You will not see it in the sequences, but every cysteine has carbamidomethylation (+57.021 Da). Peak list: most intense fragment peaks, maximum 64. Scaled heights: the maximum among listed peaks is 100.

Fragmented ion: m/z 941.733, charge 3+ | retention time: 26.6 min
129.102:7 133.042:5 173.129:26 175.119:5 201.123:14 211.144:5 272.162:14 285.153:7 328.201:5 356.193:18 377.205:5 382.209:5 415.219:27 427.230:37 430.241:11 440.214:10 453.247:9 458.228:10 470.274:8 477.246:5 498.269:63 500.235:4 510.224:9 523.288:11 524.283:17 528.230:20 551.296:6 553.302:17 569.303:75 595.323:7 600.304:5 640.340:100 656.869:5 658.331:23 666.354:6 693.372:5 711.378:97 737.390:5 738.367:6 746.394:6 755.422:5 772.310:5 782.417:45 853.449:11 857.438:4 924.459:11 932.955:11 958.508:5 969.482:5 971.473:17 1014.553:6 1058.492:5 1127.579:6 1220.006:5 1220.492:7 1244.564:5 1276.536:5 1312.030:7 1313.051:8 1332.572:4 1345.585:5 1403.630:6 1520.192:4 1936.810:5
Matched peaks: y1 +R 175.119; y4 +PTG 430.241; y6 +PM 658.331; y9 +PSE 971.473; y10 +S 1058.492; y12 +GE 1244.564; y23(2+) 1276.536; y24(2+) +A 1312.030; b2 +TV 201.123; b3 +A 272.162; a2 173.129; immonium C(cam) 133.042
Peptide matches: {"TVALCENDCDDKASGESPSEPMPTGR": "90%"}
Modifications: only the fixed ones
Calculated monoisotopic mass: 2822.1793 Da
Intensity explained: 15%
Observed mass: 2822.177 Da

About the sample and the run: Spectra were acquired by HCD fragmentation. Material: synthetic peptides.